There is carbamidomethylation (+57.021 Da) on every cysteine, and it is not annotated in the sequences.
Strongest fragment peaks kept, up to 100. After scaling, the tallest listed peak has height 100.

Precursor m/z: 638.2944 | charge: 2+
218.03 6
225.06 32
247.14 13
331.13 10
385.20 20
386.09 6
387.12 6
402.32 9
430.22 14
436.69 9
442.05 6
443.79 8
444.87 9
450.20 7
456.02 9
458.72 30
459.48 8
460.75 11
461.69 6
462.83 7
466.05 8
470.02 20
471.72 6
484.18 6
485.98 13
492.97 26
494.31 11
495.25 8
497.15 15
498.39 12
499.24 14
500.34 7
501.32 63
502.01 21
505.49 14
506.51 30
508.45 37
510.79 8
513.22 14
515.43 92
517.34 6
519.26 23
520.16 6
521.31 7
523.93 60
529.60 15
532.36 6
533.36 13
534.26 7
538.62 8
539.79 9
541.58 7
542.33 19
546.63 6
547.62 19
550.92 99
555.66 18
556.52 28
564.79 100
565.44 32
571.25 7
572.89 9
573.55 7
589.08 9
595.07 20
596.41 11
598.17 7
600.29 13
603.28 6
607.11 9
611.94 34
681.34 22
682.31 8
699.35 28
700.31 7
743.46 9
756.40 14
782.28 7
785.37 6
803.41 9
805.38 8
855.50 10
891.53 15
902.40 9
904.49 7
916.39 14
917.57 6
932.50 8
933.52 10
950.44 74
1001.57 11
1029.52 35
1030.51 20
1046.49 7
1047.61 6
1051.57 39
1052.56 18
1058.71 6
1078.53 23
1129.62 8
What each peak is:
y2 +VE 247.14
y8 891.53
y9 +C 1051.57
y10++ +H 595.07
b2 +SH 225.06
b3 +C 385.20
b4 +K 513.22
b5 +S 600.29
b6 +V 699.35
b7 +G 756.40
b8 +C 916.39
b8++ 458.72
b9 +I 1029.52
b9++ 515.43
b10++ +V 564.79
b6-H2O 681.34
a9 1001.57
b3 M+1 386.09
b6 M+1 700.31
b8 M+1 917.57
b9 M+1 1030.51
y9 M+1 1052.56
ID: SHCKSVGCIVE
Match confidence: confident
Mods: only the fixed ones
Molecular formula: C51H86N16O18S2
Precursor error: -0.4 ppm
Intensity explained: 33%
Cleavages seen: 10 of 10
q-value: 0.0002
Species: Schizosaccharomyces pombe
Precursor neutral mass: 1274.574 Da

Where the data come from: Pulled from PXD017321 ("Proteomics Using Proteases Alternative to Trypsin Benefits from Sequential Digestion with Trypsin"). Species: Schizosaccharomyces pombe OY26. Recorded for this sample: strain: oy26; material: whole cell lysate; extract: in-gel digest with GluC. Digestion protease: Glu-C. Run on LTQ Orbitrap Elite, fragmented with CID. Low-resolution MS/MS; allow 0.5 m/z on fragment masses.